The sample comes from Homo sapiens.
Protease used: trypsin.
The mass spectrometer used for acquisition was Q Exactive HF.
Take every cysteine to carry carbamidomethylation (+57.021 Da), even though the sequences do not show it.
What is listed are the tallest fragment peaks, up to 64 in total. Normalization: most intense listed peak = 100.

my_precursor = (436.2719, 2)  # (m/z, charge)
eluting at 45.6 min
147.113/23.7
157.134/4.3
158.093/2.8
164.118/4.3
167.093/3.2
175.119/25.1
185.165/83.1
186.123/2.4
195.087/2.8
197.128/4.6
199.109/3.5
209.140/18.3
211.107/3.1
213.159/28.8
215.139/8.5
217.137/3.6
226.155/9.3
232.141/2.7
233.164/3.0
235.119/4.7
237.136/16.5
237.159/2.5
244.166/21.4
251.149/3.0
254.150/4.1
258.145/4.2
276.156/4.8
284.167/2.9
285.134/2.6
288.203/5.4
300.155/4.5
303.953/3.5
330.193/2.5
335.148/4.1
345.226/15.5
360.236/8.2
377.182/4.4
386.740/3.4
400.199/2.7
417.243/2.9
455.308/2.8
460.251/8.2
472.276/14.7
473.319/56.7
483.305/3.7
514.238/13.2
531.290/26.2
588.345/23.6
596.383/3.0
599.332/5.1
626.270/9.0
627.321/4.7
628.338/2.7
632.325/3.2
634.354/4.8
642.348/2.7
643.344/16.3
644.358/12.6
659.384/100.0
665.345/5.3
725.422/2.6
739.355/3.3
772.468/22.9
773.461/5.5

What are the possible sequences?
VLADLGRK
Estimated probability: 99%

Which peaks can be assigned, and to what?
147.113 (y1) | 360.236 (y3) | 473.319 (y4) | 588.345 (y5) | 659.384 (y6) | 330.193 (y6^2) | 772.468 (y7) | 386.740 (y7^2) | 213.159 (b2) | 725.422 (b7) | 455.308 (y4-H2O) | 185.165 (a2) | 300.155 (internal LAD)

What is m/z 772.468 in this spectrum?
The peak at m/z 772.468 is assigned to y7, which represents the last 7 residues (LADLGRK), charge 1+.